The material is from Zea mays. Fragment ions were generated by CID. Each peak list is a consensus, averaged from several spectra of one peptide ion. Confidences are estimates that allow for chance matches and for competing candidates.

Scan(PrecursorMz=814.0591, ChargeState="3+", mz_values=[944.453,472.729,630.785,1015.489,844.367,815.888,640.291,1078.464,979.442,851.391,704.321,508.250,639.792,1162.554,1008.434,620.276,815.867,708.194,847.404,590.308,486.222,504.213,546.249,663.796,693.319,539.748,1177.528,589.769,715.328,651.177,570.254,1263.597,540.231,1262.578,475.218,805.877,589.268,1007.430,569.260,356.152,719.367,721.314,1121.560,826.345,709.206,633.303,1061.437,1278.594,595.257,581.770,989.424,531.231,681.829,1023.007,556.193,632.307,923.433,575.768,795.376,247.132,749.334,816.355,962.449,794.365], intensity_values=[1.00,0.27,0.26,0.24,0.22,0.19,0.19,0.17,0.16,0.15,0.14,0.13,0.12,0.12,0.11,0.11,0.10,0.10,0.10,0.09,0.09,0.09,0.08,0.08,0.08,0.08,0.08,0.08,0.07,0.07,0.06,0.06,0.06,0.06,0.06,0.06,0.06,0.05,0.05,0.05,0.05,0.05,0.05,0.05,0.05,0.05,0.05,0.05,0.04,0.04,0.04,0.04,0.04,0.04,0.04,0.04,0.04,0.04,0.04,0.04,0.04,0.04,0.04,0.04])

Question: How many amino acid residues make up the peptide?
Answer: 23 residues in total.

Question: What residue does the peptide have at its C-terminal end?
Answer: Lysine, symbol K.

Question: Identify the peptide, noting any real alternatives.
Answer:
1. SAAQQTQEYAVTFAPEQGSVAEK 0.99

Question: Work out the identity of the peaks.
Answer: y9++ (472.729), b5 (486.222), y10++ (508.250), b6-H2O (569.260), b6-NH3 (570.254), y6 (590.308), y12++ (632.307), y13++ (681.829), b7 (715.328), b8-H2O (826.345), b8 (844.367), y8 (847.404), y9 (944.453), a9 (979.442), b9-H2O (989.424), b9 (1007.430), y10 (1015.489), b10-NH3 (1061.437), b10 (1078.464), y11 (1162.554), b11 (1177.528), y12 (1263.597), b12 (1278.594)

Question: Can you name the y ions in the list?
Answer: y6, y8, y9, y10, y11, y12 and y13.

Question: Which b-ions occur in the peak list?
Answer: b5, b7, b8, b9, b10, b11 and b12.

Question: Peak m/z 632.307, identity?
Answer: Peak m/z 632.307 -> y12++: the last 12 residues (TFAPEQGSVAEK), charge 2+.